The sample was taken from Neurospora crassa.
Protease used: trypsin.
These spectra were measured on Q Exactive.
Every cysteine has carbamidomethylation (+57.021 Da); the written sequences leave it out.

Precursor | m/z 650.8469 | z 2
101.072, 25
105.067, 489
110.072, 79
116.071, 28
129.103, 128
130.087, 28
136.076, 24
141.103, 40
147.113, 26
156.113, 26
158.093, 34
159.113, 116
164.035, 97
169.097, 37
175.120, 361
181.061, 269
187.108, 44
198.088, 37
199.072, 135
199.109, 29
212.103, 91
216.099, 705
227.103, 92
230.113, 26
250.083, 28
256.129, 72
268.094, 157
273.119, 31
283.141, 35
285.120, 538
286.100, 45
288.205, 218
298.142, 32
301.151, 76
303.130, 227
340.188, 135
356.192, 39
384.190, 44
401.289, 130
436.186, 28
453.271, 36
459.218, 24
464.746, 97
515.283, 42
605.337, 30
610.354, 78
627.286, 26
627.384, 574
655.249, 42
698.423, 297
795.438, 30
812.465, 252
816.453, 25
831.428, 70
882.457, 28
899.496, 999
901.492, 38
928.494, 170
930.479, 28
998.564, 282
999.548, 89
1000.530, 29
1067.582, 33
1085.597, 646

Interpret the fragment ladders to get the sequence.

In neutral form, the 2+ precursor at m/z 650.8469 has a mass of 1299.679 Da.

Reading the y ions from the C-terminus, with water plus a proton (19.018) as the start:
y1 175.120: +156.102 = R
y2 288.205: +113.085 = L/I
y3 401.289: +113.084 = L/I
y5 627.384: +226.095 = possibly E + P (order not shown)
y6 698.423: +71.039 = A
y7 812.465: +114.042 = N
y8 899.496: +87.031 = S
y9 998.564: +99.068 = V
y10 1085.597: +87.033 = S
Beyond the last y ion, up to the whole peptide (MH+): 215.09 = possibly N + T, or Q + S (order not shown)

b series, read from the N-terminus, beginning at a proton (1.007):
b2 216.099: +215.092 = possibly N + T, or Q + S (order not shown)
b3 303.130: +87.031 = S

What the steps support is <gap 215.092>SVSNA<gap 226.095>LLR; they leave the rest open. Each L may be isoleucine.

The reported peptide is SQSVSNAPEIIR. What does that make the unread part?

215.092: SQ, 215.091 by calculation
226.095: PE, 226.095 by calculation
Its calculated mass is 1299.678 Da, and the precursor gives 1299.679.

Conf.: 99%
Identified fragments:
899.496 → y8
216.099 → b2
1085.597 → y10
627.384 → y5
285.120 → b3-H2O
175.120 → y1
698.423 → y6
998.564 → y9
812.465 → y7
303.130 → b3
288.205 → y2
340.188 → int. PEI
199.072 → b2-NH3
401.289 → y3
159.113 → int. SV-CO
227.103 → int. PE
610.354 → y5-NH3
301.151 → int. VSN
286.100 → b3-NH3
384.190 → b4-H2O
187.108 → int. SV
141.103 → int. AP-CO
198.088 → b2-H2O
169.097 → int. AP
453.271 → int. PEII
283.141 → int. NAP
158.093 → y1-NH3
1067.582 → y10-H2O
298.142 → int. APE
273.119 → int. SNA
795.438 → y7-NH3
199.109 → int. PE-CO
101.072 → immonium Q